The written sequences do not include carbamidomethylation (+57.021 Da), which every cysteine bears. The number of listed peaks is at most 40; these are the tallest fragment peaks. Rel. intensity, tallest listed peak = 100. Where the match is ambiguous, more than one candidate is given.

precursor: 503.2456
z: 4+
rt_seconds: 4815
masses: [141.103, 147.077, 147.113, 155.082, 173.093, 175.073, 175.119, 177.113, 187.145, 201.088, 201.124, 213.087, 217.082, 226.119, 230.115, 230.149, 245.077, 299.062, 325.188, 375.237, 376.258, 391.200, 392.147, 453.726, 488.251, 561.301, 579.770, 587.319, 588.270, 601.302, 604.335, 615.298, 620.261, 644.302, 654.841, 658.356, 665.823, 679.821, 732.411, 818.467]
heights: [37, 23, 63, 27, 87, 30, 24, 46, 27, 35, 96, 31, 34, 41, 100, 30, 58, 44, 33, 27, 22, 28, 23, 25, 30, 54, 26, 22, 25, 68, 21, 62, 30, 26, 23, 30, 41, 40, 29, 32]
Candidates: no confident match
Precursor neutral mass: 2008.953 Da

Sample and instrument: Protein digestion was performed with trypsin. Recorded with HCD fragmentation (instrument: Q Exactive HF).